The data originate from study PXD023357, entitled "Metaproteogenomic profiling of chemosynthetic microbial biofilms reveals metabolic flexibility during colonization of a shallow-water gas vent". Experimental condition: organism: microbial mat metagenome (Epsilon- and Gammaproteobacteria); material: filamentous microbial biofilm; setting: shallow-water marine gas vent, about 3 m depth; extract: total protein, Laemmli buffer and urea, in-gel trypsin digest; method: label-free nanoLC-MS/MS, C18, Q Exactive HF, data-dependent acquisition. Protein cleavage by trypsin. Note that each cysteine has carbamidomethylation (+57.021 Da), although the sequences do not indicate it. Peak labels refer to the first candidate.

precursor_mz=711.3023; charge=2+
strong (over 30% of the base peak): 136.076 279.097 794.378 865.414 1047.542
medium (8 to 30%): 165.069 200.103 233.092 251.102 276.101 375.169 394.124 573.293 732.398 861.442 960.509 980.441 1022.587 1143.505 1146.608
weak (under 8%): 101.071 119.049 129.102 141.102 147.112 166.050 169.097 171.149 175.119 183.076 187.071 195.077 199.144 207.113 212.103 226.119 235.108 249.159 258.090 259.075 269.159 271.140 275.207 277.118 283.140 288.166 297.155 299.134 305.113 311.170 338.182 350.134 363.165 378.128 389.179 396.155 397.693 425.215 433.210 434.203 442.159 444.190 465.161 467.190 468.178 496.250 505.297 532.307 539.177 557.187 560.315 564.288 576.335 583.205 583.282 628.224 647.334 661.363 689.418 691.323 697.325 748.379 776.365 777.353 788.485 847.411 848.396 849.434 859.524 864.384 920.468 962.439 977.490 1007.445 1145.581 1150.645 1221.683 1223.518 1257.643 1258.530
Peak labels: imm(Y) (136.076), internal-AP-CO (141.102), internal-AP (169.097), y1+ (175.119), internal-DA (187.071), internal-PN (212.103), a2+ (251.102), b2+ (279.097), internal-APN (283.140), internal-PNS (299.134), y2+ (338.182), internal-YDA (350.134), y7-NH3++ (389.179), internal-DYD (394.124), y7++ (397.693), y3+ (425.215), y8++ (433.210), b3+ (442.159), internal-DYDA (465.161), y4+ (496.250), b4-H2O+ (539.177), b4+ (557.187), y5+ (583.282), b5+ (628.224), y6+ (697.325), y7-H2O+ (776.365), y7-NH3+ (777.353), y7+ (794.378), y8-H2O+ (847.411), y8-NH3+ (848.396), y8+ (865.414), y9-H2O+ (962.439), y9+ (980.441), y10+ (1143.505), y11+ (1258.530)
Candidate: YDYDAPNSASYR 99%
Mods: none
Monoisotopic mass: 1420.5895 Da
Precursor mass error: +0.4 ppm
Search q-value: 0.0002
Neutral mass: 1420.590 Da